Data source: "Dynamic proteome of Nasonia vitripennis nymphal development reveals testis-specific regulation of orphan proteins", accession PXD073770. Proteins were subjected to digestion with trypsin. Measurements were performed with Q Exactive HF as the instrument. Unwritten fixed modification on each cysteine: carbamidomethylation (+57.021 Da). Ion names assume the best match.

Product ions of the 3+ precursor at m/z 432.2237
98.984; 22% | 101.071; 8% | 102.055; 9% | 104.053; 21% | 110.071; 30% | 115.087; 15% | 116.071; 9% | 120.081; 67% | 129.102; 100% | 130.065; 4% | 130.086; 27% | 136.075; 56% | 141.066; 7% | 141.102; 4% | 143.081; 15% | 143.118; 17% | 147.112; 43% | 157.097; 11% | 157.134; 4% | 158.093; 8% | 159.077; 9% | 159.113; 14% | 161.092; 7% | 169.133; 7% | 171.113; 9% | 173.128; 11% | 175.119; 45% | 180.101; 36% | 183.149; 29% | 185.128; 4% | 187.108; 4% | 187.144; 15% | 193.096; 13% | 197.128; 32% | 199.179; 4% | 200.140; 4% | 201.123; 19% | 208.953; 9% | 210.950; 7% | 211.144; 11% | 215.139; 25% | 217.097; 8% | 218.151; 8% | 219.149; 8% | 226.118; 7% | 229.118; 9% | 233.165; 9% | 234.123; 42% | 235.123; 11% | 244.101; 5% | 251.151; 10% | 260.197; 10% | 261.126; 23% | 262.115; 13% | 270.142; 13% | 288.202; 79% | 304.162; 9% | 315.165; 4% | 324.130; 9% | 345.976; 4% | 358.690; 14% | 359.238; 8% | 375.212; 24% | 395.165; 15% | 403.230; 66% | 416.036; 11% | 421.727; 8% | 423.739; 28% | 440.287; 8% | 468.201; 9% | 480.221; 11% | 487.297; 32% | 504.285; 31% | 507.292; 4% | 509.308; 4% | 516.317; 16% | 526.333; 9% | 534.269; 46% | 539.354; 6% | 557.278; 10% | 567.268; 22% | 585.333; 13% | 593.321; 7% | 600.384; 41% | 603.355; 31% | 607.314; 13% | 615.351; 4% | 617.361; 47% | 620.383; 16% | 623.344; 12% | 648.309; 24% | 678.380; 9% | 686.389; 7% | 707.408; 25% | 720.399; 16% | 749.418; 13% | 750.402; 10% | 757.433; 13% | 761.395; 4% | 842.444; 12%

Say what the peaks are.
[(288.202, "y2"), (403.230, "y3"), (534.269, "b5"), (175.119, "y1"), (110.071, "H immonium"), (648.309, "b6"), (104.053, "M immonium"), (102.055, "E immonium"), (158.093, "y1-NH3"), (761.395, "b7"), (141.102, "a2")]

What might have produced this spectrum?
APHVENIMDLR
Assignment confidence: 99%
Competing matches: n/a
Likely interfering peptide: LHGCVLTLVER, charge 3, m/z 432.91; its peaks: b2 251.151, y2 304.162, b4 468.201, y4 516.317, b5 567.268, y5 617.361